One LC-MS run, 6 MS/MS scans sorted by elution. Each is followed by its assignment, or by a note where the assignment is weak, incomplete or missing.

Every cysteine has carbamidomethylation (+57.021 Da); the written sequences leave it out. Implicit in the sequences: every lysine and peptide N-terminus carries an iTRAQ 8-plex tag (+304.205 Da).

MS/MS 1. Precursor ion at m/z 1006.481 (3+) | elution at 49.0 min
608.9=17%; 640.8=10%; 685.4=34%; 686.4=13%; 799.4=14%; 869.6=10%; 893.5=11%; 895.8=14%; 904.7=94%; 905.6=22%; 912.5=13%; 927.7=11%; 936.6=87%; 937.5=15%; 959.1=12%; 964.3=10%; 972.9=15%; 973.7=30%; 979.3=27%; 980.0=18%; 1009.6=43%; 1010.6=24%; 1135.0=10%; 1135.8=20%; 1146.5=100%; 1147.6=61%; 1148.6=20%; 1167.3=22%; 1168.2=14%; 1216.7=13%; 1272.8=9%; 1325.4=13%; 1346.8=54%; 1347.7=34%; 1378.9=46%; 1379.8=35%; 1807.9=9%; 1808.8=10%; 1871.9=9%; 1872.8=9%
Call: ANM[Oxidation]GVSREDVTFEDHPLNPNPDSR (0.90)
Modifications: oxidation on M3 | Bonds covered: 8 of 23 | Stretches of unproven order: A1-D9, V10-D14, P19-N20, P21-D22, S23-R24
Marked peaks:
608.9=17% (?); 640.8=10% (b9++); 685.4=34% (y6+); 686.4=13% (y6+ iso1); 799.4=14% (y7+); 869.6=10% (y15++); 893.5=11% (?); 895.8=14% (?); 904.7=94% (?); 905.6=22% (?); 912.5=13% (y8+); 927.7=11% (?); 936.6=87% (b14++); 937.5=15% (?); 959.1=12% (?); 964.3=10% (?); 972.9=15% (?); 973.7=30% (?); 979.3=27% (?); 980.0=18% (?); 1009.6=43% (y9+); 1010.6=24% (y9+ iso1); 1135.0=10% (?); 1135.8=20% (?); 1146.5=100% (y10+); 1147.6=61% (y10+ iso1); 1148.6=20% (?); 1167.3=22% (b18++); 1168.2=14% (?); 1216.7=13% (?); 1272.8=9% (b20++); 1325.4=13% (?); 1346.8=54% (?); 1347.7=34% (?); 1378.9=46% (b22++); 1379.8=35% (?); 1807.9=9% (?); 1808.8=10% (?); 1871.9=9% (b14+); 1872.8=9% (b14+ iso1)

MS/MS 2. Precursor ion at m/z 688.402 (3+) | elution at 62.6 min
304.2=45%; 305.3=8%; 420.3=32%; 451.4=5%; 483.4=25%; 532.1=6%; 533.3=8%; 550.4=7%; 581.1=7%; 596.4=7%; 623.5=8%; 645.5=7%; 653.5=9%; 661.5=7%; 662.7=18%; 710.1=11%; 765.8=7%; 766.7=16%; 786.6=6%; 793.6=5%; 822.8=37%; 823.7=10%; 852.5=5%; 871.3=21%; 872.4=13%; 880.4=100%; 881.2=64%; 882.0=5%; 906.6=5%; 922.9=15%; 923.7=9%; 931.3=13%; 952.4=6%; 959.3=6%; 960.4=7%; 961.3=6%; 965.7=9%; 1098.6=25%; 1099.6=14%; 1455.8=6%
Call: DLKPENLLLDER (0.50); alternatively DIKPENLLLDER (0.50)
I/L variants: identical fragment masses.
Marked peaks for the leading candidate:
304.2=45% (y2+); 305.3=8% (?); 420.3=32% (b1+); 451.4=5% (?); 483.4=25% (b3++); 532.1=6% (b4++); 533.3=8% (b2+); 550.4=7% (?); 581.1=7% (?); 596.4=7% (b5++); 623.5=8% (?); 645.5=7% (y5+); 653.5=9% (b6++); 661.5=7% (?); 662.7=18% (?); 710.1=11% (b7++); 765.8=7% (?); 766.7=16% (b8++); 786.6=6% (?); 793.6=5% (?); 822.8=37% (y11++); 823.7=10% (?); 852.5=5% (?); 871.3=21% (?); 872.4=13% (?); 880.4=100% (b10++); 881.2=64% (?); 882.0=5% (?); 906.6=5% (?); 922.9=15% (?); 923.7=9% (?); 931.3=13% (?); 952.4=6% (?); 959.3=6% (?); 960.4=7% (?); 961.3=6% (?); 965.7=9% (b3+); 1098.6=25% (y9+); 1099.6=14% (y9+ iso1); 1455.8=6% (?)

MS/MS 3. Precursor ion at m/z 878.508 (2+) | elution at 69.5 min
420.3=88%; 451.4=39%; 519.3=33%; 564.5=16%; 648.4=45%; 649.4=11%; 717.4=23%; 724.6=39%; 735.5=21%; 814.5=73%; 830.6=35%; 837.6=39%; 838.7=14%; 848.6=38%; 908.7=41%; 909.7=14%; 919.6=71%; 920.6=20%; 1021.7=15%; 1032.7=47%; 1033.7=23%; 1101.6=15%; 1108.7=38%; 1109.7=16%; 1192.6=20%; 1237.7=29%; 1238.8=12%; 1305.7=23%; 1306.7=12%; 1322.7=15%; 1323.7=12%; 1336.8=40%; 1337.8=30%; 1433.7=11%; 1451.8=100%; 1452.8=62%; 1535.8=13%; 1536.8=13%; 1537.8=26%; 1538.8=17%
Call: DVESLALCLK (0.99)
Modifications: only the fixed ones | Bonds covered: 9 of 9 | Source protein: Fatty-acid amide hydrolase 1 (Faah, P97612) | Stretches of unproven order: none
Marked peaks:
420.3=88% (b1+); 451.4=39% (y1+); 519.3=33% (b2+); 564.5=16% (y2+); 648.4=45% (b3+); 649.4=11% (b3+ iso1); 717.4=23% (b4-H2O+); 724.6=39% (y3+); 735.5=21% (b4+); 814.5=73% (?); 830.6=35% (b5-H2O+); 837.6=39% (y4+); 838.7=14% (y4+ iso1); 848.6=38% (b5+); 908.7=41% (y5+); 909.7=14% (y5+ iso1); 919.6=71% (b6+); 920.6=20% (b6+ iso1); 1021.7=15% (y6+); 1032.7=47% (b7+); 1033.7=23% (b7+ iso1); 1101.6=15% (?); 1108.7=38% (y7+); 1109.7=16% (y7+ iso1); 1192.6=20% (b8+); 1237.7=29% (y8+); 1238.8=12% (y8+ iso1); 1305.7=23% (b9+); 1306.7=12% (b9+ iso1); 1322.7=15% (?); 1323.7=12% (?); 1336.8=40% (y9+); 1337.8=30% (y9+ iso1); 1433.7=11% (?); 1451.8=100% (?); 1452.8=62% (?); 1535.8=13% (?); 1536.8=13% (?); 1537.8=26% (?); 1538.8=17% (?)

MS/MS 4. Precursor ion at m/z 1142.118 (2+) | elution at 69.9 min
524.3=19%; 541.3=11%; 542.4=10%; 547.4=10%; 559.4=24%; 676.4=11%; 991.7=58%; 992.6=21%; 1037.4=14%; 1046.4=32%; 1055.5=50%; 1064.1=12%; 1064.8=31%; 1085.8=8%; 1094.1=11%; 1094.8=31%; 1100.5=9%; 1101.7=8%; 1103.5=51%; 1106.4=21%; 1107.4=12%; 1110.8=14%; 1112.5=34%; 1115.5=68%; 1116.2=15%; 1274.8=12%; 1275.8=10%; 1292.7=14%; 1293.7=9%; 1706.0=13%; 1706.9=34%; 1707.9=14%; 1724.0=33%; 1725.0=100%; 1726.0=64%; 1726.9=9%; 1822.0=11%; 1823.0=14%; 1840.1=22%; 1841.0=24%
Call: IEESIDRVYSLDDIRR (0.90)
Modifications: only the fixed ones | Bonds covered: 7 of 15 | Source protein: DNA replication licensing factor MCM6 (Mcm6, Q62724) | Stretches of unproven order: I1-E2, S4-D6, R7-V8, Y9-D12, I14-R15
Marked peaks:
524.3=19% (?); 541.3=11% (y4-H2O+); 542.4=10% (?); 547.4=10% (b2+); 559.4=24% (y4+); 676.4=11% (b3+); 991.7=58% (b6+); 992.6=21% (b6+ iso1); 1037.4=14% (y8+); 1046.4=32% (?); 1055.5=50% (b15++); 1064.1=12% (?); 1064.8=31% (?); 1085.8=8% (?); 1094.1=11% (?); 1094.8=31% (?); 1100.5=9% (?); 1101.7=8% (?); 1103.5=51% (?); 1106.4=21% (?); 1107.4=12% (?); 1110.8=14% (?); 1112.5=34% (?); 1115.5=68% (?); 1116.2=15% (?); 1274.8=12% (y10-H2O+); 1275.8=10% (y10-H2O+ iso1); 1292.7=14% (y10+); 1293.7=9% (y10+ iso1); 1706.0=13% (?); 1706.9=34% (b12-H2O+); 1707.9=14% (?); 1724.0=33% (?); 1725.0=100% (b12+); 1726.0=64% (b12+ iso1); 1726.9=9% (?); 1822.0=11% (b13-H2O+); 1823.0=14% (b13-NH3+); 1840.1=22% (b13+); 1841.0=24% (b13+ iso1)

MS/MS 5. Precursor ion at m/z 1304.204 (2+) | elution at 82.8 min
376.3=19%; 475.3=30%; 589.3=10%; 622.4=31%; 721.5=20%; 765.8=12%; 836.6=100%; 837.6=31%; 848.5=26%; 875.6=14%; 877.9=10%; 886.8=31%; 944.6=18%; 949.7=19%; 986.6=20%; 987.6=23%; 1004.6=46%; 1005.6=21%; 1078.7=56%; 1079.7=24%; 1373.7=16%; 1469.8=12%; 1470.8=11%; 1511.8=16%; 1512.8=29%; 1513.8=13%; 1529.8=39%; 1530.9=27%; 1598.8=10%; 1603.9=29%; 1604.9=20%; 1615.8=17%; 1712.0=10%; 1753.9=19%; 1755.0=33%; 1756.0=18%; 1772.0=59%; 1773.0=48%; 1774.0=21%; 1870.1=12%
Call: AVFVDLEPTVIDEIRNGPYR (0.90)
Modifications: only the fixed ones | Bonds covered: 9 of 19 | Source protein: Tubulin alpha-4A chain (Tuba4a, Q5XIF6) | Stretches of unproven order: P8-D12, I14-R20
Marked peaks:
376.3=19% (b1+); 475.3=30% (b2+); 589.3=10% (y5-NH3+); 622.4=31% (b3+); 721.5=20% (b4+); 765.8=12% (y13++); 836.6=100% (b5+); 837.6=31% (b5+ iso1); 848.5=26% (?); 875.6=14% (y7+); 877.9=10% (?); 886.8=31% (y15++); 944.6=18% (?); 949.7=19% (b6+); 986.6=20% (y8-H2O+); 987.6=23% (y8-NH3+); 1004.6=46% (y8+); 1005.6=21% (y8+ iso1); 1078.7=56% (b7+); 1079.7=24% (b7+ iso1); 1373.7=16% (?); 1469.8=12% (?); 1470.8=11% (?); 1511.8=16% (y13-H2O+); 1512.8=29% (y13-NH3+); 1513.8=13% (y13-NH3+ iso1); 1529.8=39% (y13+); 1530.9=27% (y13+ iso1); 1598.8=10% (?); 1603.9=29% (b12+); 1604.9=20% (b12+ iso1); 1615.8=17% (?); 1712.0=10% (?); 1753.9=19% (y15-H2O+); 1755.0=33% (y15-NH3+); 1756.0=18% (y15-NH3+ iso1); 1772.0=59% (y15+); 1773.0=48% (y15+ iso1); 1774.0=21% (?); 1870.1=12% (?)

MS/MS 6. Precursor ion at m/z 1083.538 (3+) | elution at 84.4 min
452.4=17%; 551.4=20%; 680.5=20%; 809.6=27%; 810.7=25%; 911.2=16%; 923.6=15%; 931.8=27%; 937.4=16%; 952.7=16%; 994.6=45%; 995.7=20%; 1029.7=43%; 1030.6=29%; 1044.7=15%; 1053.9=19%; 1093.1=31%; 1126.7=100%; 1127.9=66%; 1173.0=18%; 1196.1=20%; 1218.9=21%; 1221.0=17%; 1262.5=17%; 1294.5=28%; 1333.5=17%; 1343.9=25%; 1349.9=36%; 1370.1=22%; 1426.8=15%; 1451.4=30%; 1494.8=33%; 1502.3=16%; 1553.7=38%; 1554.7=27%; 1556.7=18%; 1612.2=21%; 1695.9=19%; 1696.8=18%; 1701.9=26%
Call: GQGVYLGM[Oxidation]PGCLPAYDALAGQFIEASSR (0.60); alternatively something else (0.40)
Marked peaks:
452.4=17% (?); 551.4=20% (?); 680.5=20% (?); 809.6=27% (y7+ or b5+); 810.7=25% (?); 911.2=16% (?); 923.6=15% (?); 931.8=27% (?); 937.4=16% (?); 952.7=16% (?); 994.6=45% (y9+); 995.7=20% (y9+ iso1); 1029.7=43% (?); 1030.6=29% (?); 1044.7=15% (?); 1053.9=19% (?); 1093.1=31% (?); 1126.7=100% (b8+); 1127.9=66% (b8+ iso1); 1173.0=18% (?); 1196.1=20% (?); 1218.9=21% (?); 1221.0=17% (b21++ or y23++); 1262.5=17% (?); 1294.5=28% (b22++); 1333.5=17% (?); 1343.9=25% (?); 1349.9=36% (?); 1370.1=22% (?); 1426.8=15% (?); 1451.4=30% (?); 1494.8=33% (?); 1502.3=16% (?); 1553.7=38% (b12+); 1554.7=27% (b12+ iso1); 1556.7=18% (?); 1612.2=21% (?); 1695.9=19% (y16+); 1696.8=18% (y16+ iso1); 1701.9=26% (?)

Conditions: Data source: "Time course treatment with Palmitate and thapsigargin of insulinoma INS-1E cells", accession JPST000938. organism=Rattus rattus. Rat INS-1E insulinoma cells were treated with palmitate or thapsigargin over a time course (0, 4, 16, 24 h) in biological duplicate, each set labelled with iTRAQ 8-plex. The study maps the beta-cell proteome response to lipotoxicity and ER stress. Sample conditions: material: INS-1E insulinoma cells; strain: INS-1E. Enzymatic digestion was performed using trypsin. Instrument: LTQ Orbitrap Velos, CID. Low-resolution MS/MS; allow 0.5 m/z on fragment masses.